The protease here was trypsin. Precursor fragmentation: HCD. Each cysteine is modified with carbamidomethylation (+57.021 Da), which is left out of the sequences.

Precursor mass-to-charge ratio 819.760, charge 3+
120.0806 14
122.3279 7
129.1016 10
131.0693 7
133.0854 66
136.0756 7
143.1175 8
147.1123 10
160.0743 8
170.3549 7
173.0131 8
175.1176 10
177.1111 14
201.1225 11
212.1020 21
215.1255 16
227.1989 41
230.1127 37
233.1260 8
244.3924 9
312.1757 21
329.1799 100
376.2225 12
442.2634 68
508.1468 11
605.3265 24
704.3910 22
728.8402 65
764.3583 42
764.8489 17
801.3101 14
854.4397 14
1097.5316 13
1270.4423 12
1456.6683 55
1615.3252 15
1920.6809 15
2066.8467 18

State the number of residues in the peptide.
The peptide has 21 residues.

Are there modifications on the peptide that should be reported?
Yes, it bears carbamylation on the N-terminus.

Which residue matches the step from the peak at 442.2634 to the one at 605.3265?
The match is tyrosine (Y): gap 163.0631, residue mass 163.0633.

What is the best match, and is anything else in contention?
{"(+43.01)-SVVLYVILAPFDNEQSDLVHR": "99%"}

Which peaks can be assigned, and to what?
175.1176 y1 | 312.1757 y2 | 854.4397 y7 | 1097.5316 y9 | 1456.6683 y12 | 728.8402 y12++ | 764.3583 y13++ | 230.1127 b2 | 329.1799 b3 | 442.2634 b4 | 605.3265 b5 | 704.3910 b6 | 212.1020 b2-H2O | 376.2225 internal VLY | 120.0806 imm F | 136.0756 imm Y